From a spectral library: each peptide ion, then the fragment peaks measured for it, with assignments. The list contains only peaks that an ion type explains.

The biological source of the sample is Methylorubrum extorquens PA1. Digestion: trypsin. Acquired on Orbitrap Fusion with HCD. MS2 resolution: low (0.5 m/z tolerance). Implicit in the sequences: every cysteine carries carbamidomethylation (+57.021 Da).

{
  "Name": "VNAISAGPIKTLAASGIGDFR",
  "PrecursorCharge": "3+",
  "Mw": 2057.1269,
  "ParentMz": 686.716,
  "data": [[197.25,14.7,"b2-NH3"],[214.09,74.2,"b2"],[285.06,70.9,"b3"],[322.17,72.7,"y2"],[398.40,21.3,"b4"],[494.42,23.3,"y4"],[556.32,11.0,"b6"],[607.37,27.6,"y5"],[664.54,16.6,"y6"],[681.01,13.4,"parent-H2O+++"],[723.45,25.0,"y14++"],[751.92,86.9,"y15++"],[822.70,37.0,"y8"],[831.42,100.0,"y17++"],[887.87,14.6,"y18++"],[893.65,37.3,"y9"],[894.58,13.8,"y9 isotope"],[1006.70,14.4,"y10"],[1107.69,15.2,"y11"]]
}
Posterior probability: 99%

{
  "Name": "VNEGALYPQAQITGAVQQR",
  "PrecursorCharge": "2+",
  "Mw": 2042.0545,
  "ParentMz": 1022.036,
  "data": [[175.14,11.7,"y1"],[214.12,15.2,"b2"],[303.22,21.6,"y2"],[431.28,35.5,"y3"],[432.34,10.2,"y3 isotope"],[454.42,14.6,"b5-NH3"],[471.38,16.3,"b5"],[530.37,17.1,"y4"],[556.56,10.3,"a6"],[567.37,38.2,"b6-NH3"],[584.45,30.9,"b6"],[585.39,11.6,"b6 isotope"],[658.54,28.3,"y6"],[659.49,13.4,"y6 isotope"],[730.65,100.0,"y13++"],[747.41,31.4,"b7"],[748.50,10.7,"b7 isotope"],[759.56,14.1,"y7"],[1071.86,11.5,"y10"],[1296.88,94.9,"y12"],[1297.82,54.6,"y12 isotope"],[1460.00,17.5,"y13"],[1460.99,11.3,"y13 isotope"]]
}
Posterior probability: 99%

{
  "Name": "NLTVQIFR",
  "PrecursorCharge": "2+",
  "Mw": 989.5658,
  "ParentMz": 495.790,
  "data": [[120.16,4.8,"imm(F)"],[175.15,12.4,"y1"],[200.12,100.0,"a2"],[211.16,8.7,"b2-NH3"],[228.09,27.2,"b2"],[305.22,3.1,"y2-NH3"],[311.15,14.3,"b3-H2O"],[322.19,7.2,"y2"],[329.30,10.7,"b3"],[410.29,3.5,"b4-H2O"],[435.24,17.5,"y3"],[436.30,3.0,"y3 isotope"],[486.98,10.0,"parent-H2O++"],[546.42,7.8,"y4-NH3"],[563.46,37.4,"y4"],[564.35,7.2,"y4 isotope"],[662.50,42.5,"y5"],[663.51,13.7,"y5 isotope"],[745.54,3.6,"y6-H2O"],[763.61,92.4,"y6"],[764.52,22.0,"y6 isotope"]]
}
Posterior probability: 99%

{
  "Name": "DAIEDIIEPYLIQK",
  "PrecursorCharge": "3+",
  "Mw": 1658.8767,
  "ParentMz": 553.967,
  "data": [[147.23,18.8,"y1"],[187.17,42.3,"b2"],[258.22,38.5,"y2-NH3"],[275.12,21.8,"y2"],[300.26,21.9,"b3"],[381.36,87.2,"y6++"],[388.30,35.0,"y3"],[501.41,31.1,"y4"],[544.33,93.5,"b5"],[657.46,47.7,"b6"],[658.45,14.7,"b6 isotope"],[664.52,35.1,"y5"],[761.55,100.0,"y6"],[762.38,21.1,"y6 isotope"]]
}
Posterior probability: 99%